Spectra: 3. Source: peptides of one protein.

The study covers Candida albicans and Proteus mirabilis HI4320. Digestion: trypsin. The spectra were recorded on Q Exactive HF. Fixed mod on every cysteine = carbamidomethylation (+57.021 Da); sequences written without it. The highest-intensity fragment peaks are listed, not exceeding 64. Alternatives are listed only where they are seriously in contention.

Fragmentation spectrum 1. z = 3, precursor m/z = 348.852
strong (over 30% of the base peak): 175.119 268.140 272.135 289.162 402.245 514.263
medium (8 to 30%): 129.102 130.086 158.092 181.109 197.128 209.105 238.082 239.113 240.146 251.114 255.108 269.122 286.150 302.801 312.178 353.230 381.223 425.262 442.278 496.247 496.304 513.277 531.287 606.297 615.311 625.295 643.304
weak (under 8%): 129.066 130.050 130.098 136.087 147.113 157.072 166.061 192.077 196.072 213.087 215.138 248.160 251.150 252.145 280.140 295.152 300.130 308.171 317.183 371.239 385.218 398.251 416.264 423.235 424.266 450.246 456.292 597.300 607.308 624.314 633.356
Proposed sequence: ERLDEINR, 99%
Explained peaks: 289.162: y2 | 175.119: y1 | 272.135: y2-NH3 | 514.263: b4 | 268.140: b2-H2O | 402.245: y3 | 269.122: b2-NH3 | 496.247: b4-H2O | 643.304: b5 | 286.150: b2 | 158.092: y1-NH3 | 513.277: y4-H2O | 615.311: a5 | 625.295: b5-H2O | 381.223: b3-H2O | 531.287: y4 | 385.218: y3-NH3 | 371.239: a3

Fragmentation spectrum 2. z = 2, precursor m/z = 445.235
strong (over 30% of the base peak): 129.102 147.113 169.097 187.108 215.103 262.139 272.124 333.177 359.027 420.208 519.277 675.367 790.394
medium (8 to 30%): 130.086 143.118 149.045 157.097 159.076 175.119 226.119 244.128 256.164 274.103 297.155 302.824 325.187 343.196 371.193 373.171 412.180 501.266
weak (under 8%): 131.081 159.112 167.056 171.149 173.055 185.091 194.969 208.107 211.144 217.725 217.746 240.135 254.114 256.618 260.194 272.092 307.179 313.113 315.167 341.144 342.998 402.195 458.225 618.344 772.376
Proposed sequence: VDGVVSADK, 99%
Explained peaks: 420.208: y4 | 272.124: b3 | 187.108: a2 | 262.139: y2 | 519.277: y5 | 129.102: y1-H2O | 215.103: b2 | 675.367: y7 | 333.177: y3 | 147.113: y1 | 790.394: y8 | 130.086: y1-NH3 | 244.128: a3 | 274.103: SAD internal | 343.196: a4 | 373.171: VSAD internal | 159.076: SA internal | 157.097: GV internal | 256.164: GVV internal | 501.266: y5-H2O | 371.193: b4 | 618.344: y6 | 772.376: y8-H2O | 315.167: y3-H2O | 402.195: y4-H2O | 254.114: b3-H2O | 173.055: DG internal | 131.081: SA-CO internal

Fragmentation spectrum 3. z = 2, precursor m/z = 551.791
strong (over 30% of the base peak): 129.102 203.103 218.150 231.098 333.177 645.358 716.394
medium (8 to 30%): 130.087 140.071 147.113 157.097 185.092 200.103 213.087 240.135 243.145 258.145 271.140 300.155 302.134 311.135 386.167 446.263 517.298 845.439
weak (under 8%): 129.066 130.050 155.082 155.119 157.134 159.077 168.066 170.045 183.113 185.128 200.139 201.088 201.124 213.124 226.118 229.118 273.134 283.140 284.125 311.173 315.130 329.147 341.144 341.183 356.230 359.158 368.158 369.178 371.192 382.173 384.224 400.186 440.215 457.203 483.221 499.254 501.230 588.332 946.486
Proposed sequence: GVTEAGAAIDAK, 99%
Explained peaks: 129.102: a2 | 203.103: TE-CO internal | 218.150: y2 | 716.394: y8 | 231.098: TE internal | 333.177: y3 | 645.358: y7 | 157.097: b2 | 200.103: AGA internal | 240.135: b3-H2O | 517.298: y5 | 147.113: y1 | 271.140: AGAA internal | 446.263: y4 | 300.155: AID internal | 130.087: y1-NH3 | 213.087: TE-H2O internal | 845.439: y9 | 302.134: TEA internal | 258.145: b3 | 185.128: AI internal | 200.139: y2-H2O | 588.332: y6 | 946.486: y10 | 371.192: AAID internal | 157.134: AI-CO internal | 369.178: b4-H2O | 129.066: AG internal | 440.215: b5-H2O | 229.118: ID internal | 284.125: TEA-H2O internal | 201.124: y2-NH3 | 359.158: TEAG internal | 201.088: EA internal | 329.147: EAGA internal

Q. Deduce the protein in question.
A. Flagellin (fliC1, B4EYK5, Proteus mirabilis).

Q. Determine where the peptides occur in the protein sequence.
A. ERLDEINR (118-125), GVTEAGAAIDAK (185-196), VDGVVSADK (216-224).

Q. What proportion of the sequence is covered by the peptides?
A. Together they cover 29 out of 363 residues (8%).